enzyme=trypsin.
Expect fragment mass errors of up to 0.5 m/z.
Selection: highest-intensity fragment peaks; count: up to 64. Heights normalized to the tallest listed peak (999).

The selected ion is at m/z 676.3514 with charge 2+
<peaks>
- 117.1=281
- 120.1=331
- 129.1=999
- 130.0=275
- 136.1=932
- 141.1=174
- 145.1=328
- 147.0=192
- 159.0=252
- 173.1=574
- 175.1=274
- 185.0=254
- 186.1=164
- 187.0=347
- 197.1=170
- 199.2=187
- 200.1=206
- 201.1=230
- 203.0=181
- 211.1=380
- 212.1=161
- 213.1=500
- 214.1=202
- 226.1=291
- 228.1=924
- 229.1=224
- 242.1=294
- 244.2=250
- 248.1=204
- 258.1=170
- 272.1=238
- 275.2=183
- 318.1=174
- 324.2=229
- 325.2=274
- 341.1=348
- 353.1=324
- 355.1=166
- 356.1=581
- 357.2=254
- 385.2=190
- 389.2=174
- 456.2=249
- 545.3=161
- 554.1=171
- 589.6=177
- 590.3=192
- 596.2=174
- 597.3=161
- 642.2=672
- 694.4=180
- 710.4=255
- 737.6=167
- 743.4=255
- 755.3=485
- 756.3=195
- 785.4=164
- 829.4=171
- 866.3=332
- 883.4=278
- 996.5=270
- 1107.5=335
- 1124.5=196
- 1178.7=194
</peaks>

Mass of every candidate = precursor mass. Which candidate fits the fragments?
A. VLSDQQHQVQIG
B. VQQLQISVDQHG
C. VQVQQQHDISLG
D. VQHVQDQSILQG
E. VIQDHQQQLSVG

Option B. Matches among the b and y ions: 2 for A, 12 for B, 4 for C, 2 for D and 6 for E.

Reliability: 99%
What each peak is: 213.1 (y2 +HG), 341.1 (y3 +Q), 456.2 (y4 +D), 642.2 (y6 +SV), 755.3 (y7 +I), 883.4 (y8 +Q), 996.5 (y9 +L), 1124.5 (y10 +Q), 228.1 (b2 +VQ), 356.1 (b3 +Q), 710.4 (b6 +LQI), 1107.5 (y10-NH3), 211.1 (b2-NH3), 200.1 (a2), 756.3 (y7 M+1)